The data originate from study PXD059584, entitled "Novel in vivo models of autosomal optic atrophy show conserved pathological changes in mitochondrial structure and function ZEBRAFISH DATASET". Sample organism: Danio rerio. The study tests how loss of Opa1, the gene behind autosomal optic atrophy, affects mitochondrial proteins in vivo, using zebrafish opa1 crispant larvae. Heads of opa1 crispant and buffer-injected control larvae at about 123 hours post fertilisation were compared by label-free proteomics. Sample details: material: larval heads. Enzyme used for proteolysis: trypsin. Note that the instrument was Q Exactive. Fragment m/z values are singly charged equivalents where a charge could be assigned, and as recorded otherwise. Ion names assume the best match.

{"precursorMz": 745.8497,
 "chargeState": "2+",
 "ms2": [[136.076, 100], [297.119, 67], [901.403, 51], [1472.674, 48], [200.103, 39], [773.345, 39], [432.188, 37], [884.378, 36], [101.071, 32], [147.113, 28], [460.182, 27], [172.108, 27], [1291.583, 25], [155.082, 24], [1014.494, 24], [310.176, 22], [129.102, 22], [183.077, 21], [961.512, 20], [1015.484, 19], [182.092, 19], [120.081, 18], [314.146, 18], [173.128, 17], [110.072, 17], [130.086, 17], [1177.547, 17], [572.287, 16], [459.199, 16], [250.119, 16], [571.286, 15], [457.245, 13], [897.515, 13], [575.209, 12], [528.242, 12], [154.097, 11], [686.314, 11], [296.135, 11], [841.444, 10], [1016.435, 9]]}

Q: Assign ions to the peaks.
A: a1 101.071, imm(F) 120.081, y1-H2O 129.102, y1-NH3 130.086, imm(Y) 136.076, y1 147.113, a2 172.108, b2-H2O 182.092, b2-NH3 183.077, b2 200.103, b3-H2O 296.135, b3-NH3 297.119, y2 310.176, b3 314.146, y3 457.245, b4-H2O 459.199, b4-NH3 460.182, y4 571.286, b5-H2O 572.287, y5 686.314, y6 773.345, y7-NH3 884.378, y7 901.403, y8 1014.494, b9-H2O 1016.435, y9 1177.547, y10 1291.583

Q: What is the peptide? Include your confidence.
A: QANYIQSDNFYK (confidence 0.99)